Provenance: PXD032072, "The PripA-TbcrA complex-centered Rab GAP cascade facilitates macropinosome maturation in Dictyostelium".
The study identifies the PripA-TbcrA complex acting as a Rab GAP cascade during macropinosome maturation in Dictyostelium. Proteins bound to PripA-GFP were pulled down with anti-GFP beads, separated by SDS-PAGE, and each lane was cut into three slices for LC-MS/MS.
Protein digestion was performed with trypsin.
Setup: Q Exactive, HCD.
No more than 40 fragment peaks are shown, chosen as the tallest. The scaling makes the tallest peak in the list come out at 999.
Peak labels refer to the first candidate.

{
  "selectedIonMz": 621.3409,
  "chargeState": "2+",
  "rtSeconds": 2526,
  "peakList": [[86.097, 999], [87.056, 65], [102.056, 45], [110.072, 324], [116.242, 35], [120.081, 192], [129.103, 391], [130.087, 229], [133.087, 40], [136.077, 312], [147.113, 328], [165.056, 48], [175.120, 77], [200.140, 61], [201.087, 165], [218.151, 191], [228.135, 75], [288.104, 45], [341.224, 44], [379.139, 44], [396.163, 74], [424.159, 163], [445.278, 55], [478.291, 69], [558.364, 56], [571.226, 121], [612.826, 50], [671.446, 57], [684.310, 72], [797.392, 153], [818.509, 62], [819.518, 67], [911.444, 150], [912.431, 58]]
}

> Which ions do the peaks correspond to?
imm(L/I) = 86.097, imm(N) = 87.056, imm(H) = 110.072, imm(F) = 120.081, y(1)-H2O = 129.103, y(1)-NH3 = 130.087, y(1) = 147.113, y(2)-H2O = 200.140, y(2) = 218.151, int. IN = 228.135, a(4) = 396.163, b(4) = 424.159, y(4) = 445.278, y(8)^2 = 478.291, y(5) = 558.364, b(5) = 571.226, parent-NH3^2 = 612.826, y(6) = 671.446, b(6) = 684.310, b(7) = 797.392, y(7) = 818.509, b(8) = 911.444

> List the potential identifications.
DNGHFIINLAK [0.99]

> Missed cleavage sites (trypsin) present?
No site was missed.

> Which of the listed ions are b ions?
b4, b5, b6, b7 and b8.

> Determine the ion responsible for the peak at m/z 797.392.
The peak at m/z 797.392 is b(7): the first 7 residues (DNGHFII), charge 1+.

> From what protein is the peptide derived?
Small ribosomal subunit protein uS2 (rpsA, Q55BY1), residues 43 to 53.